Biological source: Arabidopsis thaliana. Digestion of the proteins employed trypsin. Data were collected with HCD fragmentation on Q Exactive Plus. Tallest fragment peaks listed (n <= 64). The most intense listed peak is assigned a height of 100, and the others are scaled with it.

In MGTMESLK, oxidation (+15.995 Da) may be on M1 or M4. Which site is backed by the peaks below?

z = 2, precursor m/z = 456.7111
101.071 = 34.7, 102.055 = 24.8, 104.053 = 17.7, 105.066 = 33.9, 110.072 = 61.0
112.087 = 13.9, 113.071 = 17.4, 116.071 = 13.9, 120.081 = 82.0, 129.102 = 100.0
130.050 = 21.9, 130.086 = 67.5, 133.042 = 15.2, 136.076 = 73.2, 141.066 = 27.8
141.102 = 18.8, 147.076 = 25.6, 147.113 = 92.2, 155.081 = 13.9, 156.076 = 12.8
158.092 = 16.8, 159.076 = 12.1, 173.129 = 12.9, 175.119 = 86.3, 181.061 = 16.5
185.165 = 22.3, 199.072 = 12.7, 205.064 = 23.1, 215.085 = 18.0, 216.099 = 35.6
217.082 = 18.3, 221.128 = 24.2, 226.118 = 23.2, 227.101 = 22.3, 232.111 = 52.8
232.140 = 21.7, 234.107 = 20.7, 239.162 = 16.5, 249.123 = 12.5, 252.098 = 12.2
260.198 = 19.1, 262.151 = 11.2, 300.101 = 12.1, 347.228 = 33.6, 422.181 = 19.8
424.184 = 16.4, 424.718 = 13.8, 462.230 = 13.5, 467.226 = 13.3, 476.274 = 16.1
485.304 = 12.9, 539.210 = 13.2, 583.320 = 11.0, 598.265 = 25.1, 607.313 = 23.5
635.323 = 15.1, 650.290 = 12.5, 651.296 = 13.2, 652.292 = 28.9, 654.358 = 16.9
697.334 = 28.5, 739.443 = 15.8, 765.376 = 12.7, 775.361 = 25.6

Ion(s) b2 at 205.064, y5 at 607.313 and y7 at 765.376: match for M1, no match for M4. It is on M1, making the peptide M(+15.99)GTMESLK.

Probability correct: 99%
Explained peaks:
y1 147.113
y2 260.198
y3 347.228
y4 476.274
y5 607.313
y7 765.376
b2 205.064
y1-H2O 129.102
y1-NH3 130.086
b2-CH4SO 141.066
imm(E) 102.055
imm(M) 104.053